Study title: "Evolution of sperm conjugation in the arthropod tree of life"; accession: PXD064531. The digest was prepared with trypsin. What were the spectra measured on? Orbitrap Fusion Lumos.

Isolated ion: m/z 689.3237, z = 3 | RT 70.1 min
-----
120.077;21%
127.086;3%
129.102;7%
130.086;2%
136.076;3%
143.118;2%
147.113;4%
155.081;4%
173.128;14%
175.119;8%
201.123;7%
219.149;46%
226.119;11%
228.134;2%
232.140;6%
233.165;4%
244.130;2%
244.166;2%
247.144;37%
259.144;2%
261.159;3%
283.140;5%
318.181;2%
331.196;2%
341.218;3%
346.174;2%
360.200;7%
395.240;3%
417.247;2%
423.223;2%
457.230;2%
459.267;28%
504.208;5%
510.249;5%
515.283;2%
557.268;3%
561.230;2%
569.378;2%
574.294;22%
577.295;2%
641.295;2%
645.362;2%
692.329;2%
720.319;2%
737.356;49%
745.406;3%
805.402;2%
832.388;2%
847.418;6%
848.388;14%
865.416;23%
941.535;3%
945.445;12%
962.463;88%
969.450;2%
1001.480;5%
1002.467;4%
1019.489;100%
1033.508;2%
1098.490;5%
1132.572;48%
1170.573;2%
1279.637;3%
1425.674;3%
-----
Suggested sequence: SLDKEQMHEVLDAM(ox)FEK [90%]
Modifications: oxidation on M14 | Molecular formula: C88H140N22O31S2 | Calculated monoisotopic mass: 2064.9496 Da | Precursor mass error: -0.2 ppm | Protein match: cAMP-dependent protein kinase type II regulatory subunit (g.43130, A0A1B6ENV6) | Residues: 128-144 | Precursor neutral mass: 2064.949 Da | Residues the ladder does not order: S1-L2, D3-M7, V10-D12, A13-M14, F15-E16
Ion assignments:
147.113  y1
423.223  y3
641.295  y5
201.123  b2
832.388  b7
969.450  b8
1098.490  b9
1425.674  b12
129.102  y1-H2O
130.086  y1-NH3
577.295  y5-CH4SO
692.329  y6-CH4SO
1170.573  y10-CH4SO
173.128  a2